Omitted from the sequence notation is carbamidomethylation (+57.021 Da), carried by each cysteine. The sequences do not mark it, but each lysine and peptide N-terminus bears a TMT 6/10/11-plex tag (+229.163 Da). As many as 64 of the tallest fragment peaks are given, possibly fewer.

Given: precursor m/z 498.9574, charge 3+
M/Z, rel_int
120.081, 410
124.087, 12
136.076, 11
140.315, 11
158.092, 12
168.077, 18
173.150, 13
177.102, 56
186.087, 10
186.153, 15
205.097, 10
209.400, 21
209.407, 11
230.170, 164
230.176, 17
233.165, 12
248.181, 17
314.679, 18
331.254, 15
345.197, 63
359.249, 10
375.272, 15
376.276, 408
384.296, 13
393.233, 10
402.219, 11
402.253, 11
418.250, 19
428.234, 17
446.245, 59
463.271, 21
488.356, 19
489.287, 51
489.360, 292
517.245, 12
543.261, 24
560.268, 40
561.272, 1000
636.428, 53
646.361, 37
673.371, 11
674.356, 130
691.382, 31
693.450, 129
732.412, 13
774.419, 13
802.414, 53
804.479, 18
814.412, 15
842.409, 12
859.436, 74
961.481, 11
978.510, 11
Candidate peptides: {"DTDIQGFLK": 0.99}
Molecular formula: C62[13C]8H113N13[15N]2O20 | Calculated mass: 1493.8495 Da | Share of listed intensity explained: 86% | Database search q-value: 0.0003 | Protein's organism: Homo sapiens | Observed mass: 1493.850 Da
Matched peaks: imm F = 120.081, internal-QG-CO = 158.092, internal-GF-CO = 177.102, internal-QG = 186.087, internal-GF = 205.097, cleaved tag = 230.170, b1 = 345.197, y1-NH3 = 359.249, y1 = 376.276, a2 = 418.250, b2-H2O = 428.234, b2 = 446.245, y2 = 489.360, b3-H2O = 543.261, b3 = 561.272, y3 = 636.428, a4 = 646.361, b4 = 674.356, y4 = 693.450, a5 = 774.419, b5 = 802.414, y5-NH3 = 804.479, b6-NH3 = 842.409, b6 = 859.436

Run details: The sample was obtained from Homo sapiens. Sample conditions: run type: fraction series; material: cells; fraction: 4. Protease for the digest: trypsin. How were the spectra acquired? On Q Exactive HF, using HCD.